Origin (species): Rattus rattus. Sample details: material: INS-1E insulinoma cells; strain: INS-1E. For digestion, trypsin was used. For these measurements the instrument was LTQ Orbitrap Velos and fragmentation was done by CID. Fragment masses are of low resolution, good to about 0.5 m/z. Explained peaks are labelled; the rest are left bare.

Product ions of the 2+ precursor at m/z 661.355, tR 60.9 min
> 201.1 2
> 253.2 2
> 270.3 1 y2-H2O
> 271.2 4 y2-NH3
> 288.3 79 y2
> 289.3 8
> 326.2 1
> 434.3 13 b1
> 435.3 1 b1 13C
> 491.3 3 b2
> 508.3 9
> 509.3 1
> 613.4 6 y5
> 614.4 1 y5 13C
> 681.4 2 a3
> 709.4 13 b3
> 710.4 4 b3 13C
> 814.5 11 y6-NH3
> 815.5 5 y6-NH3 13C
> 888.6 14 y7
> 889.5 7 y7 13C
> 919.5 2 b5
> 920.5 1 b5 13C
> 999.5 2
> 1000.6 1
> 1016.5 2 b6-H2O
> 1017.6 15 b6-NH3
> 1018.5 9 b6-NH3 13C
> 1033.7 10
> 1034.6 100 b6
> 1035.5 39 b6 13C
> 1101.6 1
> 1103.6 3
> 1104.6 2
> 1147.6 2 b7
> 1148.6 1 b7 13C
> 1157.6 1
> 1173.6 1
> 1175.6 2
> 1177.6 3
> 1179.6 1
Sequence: (itraq8)-EGW(diox)PLDIR
Estimated confidence: probable
Modified residues: an iTRAQ 8-plex tag on the N-terminus and dioxidation on W3
Formula: C52[13C]7H92N15[15N]O18
Measured neutral mass: 1320.695 Da